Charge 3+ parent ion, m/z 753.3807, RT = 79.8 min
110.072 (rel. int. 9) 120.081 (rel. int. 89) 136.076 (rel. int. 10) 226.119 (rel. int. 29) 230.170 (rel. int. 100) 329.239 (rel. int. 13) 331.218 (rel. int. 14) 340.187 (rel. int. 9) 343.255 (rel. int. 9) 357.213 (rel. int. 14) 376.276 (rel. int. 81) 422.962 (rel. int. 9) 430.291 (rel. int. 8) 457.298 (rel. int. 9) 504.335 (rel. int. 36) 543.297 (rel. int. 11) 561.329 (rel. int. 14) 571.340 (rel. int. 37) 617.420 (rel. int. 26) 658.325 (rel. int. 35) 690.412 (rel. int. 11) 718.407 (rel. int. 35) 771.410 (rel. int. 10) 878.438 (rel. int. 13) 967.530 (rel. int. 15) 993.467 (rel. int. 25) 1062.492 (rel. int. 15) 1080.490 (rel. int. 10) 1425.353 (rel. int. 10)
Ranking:
* (+229.16)-VQNFC(+57.02)DSFLDGELQK(+229.16), 90%
Modifications: a TMT 6/10/11-plex tag on the N-terminus, carbamidomethylation on C5 and a TMT 6/10/11-plex tag on K15
Chemical formula: C94[13C]8H158N22[15N]2O31S
Precursor error: -11.1 ppm
Protein: Endoplasmic reticulum resident protein 27 isoform X1 (erp27, A0AC58JSX4)
Position in protein: 291-305
Species: Danio rerio
Measured neutral mass: 2257.120 Da
Fragment matches: Imm-F at 120.081; cleaved tag at 230.170; b1 at 329.239; y1 at 376.276; b2 at 457.298; y2 at 504.335; b3 at 571.340; y3 at 617.420; a4 at 690.412; b4 at 718.407; b5 at 878.438; b6 at 993.467; b7-H2O at 1062.492; b7 at 1080.490

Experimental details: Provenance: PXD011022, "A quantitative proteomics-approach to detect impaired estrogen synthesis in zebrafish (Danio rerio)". Source species: Danio rerio. Proteins were subjected to digestion with trypsin. Note that the instrument was Q Exactive.